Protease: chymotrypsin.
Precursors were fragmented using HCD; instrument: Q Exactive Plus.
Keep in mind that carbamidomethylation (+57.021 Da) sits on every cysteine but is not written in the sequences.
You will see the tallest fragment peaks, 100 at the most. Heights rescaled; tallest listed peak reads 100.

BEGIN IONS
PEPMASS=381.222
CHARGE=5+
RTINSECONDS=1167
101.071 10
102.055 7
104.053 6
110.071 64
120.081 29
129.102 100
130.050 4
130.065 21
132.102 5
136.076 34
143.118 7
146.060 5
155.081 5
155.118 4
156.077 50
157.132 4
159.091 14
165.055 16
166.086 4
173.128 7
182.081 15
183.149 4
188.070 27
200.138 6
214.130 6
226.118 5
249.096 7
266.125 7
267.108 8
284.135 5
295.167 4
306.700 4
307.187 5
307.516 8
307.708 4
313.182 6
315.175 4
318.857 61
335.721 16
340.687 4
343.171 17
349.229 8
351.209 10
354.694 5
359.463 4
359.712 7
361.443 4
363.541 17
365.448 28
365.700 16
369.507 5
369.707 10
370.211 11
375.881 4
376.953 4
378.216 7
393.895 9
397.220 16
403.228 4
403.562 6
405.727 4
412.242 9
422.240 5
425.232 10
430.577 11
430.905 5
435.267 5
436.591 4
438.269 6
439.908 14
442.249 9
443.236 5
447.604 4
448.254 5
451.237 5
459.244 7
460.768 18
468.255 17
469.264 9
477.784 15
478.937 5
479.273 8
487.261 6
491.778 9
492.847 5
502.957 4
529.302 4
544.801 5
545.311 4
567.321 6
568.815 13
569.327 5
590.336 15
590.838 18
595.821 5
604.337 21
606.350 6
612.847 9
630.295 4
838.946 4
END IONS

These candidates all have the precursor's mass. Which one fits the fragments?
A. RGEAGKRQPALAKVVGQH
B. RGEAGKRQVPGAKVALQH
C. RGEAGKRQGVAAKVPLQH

RGEAGKRQVPGAKVALQH, choice B. For the b and y ions, the match counts are 7 for A, 17 for B and 8 for C.

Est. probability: 0.99
What each peak is:
m/z 156.077: y1
m/z 284.135: y2
m/z 397.220: y3
m/z 468.255: y4
m/z 567.321: y5
m/z 412.242: y8^2
m/z 460.768: y9^2
m/z 307.516: y9^3
m/z 214.130: b2
m/z 343.171: b3
m/z 378.216: b7^2
m/z 442.249: b8^2
m/z 295.167: b8^3
m/z 491.778: b9^2
m/z 568.815: b11^2
m/z 604.337: b12^2
m/z 403.228: b12^3
m/z 266.125: y2-H2O
m/z 267.108: y2-NH3
m/z 451.237: y4-NH3
m/z 226.118: y4-NH3^2
m/z 369.707: b7-NH3^2
m/z 595.821: b12-NH3^2
m/z 315.175: a3
m/z 101.071: Q immonium
m/z 102.055: E immonium
m/z 110.071: H immonium